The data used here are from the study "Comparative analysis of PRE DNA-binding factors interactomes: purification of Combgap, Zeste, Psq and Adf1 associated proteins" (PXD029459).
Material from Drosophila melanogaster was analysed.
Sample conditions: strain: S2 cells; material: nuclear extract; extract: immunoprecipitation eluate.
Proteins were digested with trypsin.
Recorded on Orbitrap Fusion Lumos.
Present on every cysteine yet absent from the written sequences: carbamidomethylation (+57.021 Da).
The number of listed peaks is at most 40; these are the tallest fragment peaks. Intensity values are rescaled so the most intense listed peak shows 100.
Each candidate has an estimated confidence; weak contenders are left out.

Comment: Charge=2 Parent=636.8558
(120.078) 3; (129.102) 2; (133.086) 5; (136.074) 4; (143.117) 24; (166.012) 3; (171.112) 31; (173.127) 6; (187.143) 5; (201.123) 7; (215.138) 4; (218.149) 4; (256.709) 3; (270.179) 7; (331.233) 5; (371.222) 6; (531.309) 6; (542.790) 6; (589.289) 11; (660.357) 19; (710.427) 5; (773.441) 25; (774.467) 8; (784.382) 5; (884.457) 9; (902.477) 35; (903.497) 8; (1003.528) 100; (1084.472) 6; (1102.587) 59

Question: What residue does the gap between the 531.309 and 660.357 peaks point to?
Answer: Subtraction gives 129.048, which matches the residue mass of glutamate (E) (129.043).

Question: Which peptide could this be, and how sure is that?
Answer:
1) AVVTELEEAIAK: 99%

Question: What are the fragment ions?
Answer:
- y1-H2O, 129.102
- a2, 143.117
- b2, 171.112
- y2-NH3, 201.123
- y2, 218.149
- b3, 270.179
- y3, 331.233
- b4, 371.222
- y5, 531.309
- y10-H2O++, 542.790
- y6, 660.357
- y7, 773.441
- y8-H2O, 884.457
- y8, 902.477
- y9, 1003.528
- y10, 1102.587

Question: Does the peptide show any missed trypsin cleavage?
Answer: Missed cleavages: none.

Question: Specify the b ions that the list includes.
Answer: b2, b3 and b4.

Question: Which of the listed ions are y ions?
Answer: y2, y3, y5, y6, y7, y8, y9 and y10.